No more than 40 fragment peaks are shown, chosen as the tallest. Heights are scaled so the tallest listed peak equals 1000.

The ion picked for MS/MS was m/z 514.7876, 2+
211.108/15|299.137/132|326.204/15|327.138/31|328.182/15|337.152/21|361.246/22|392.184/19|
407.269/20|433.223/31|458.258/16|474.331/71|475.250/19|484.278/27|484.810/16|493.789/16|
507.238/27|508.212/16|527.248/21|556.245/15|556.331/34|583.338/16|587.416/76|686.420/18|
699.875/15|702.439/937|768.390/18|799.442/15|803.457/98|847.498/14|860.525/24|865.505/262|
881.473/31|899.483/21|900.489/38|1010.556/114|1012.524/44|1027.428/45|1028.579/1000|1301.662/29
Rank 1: YYDILK[hydroxyisobutyryl]K (0.40); or YYDIIK[hydroxyisobutyryl]K (0.40); or YYDILKK[hydroxyisobutyryl] (0.05)
Measured neutral mass: 1027.561 Da
Explained peaks, assuming the first: y5 (702.44) | y6 (865.51) | a2 (299.14) | y4 (587.42) | y3 (474.33) | b2 (327.14) | b6-NH3++ (433.22) | y2 (361.25) | int(YDI) (392.18) | y6-H2O (847.50)

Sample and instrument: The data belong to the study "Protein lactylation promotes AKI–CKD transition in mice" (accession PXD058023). Biological source: Mus musculus. Sample details: material: kidney. Digested with trypsin. Instrument for these spectra: timsTOF Pro. The peak lists were processed by MaxQuant, which moves fragments of known charge to their 1+ m/z.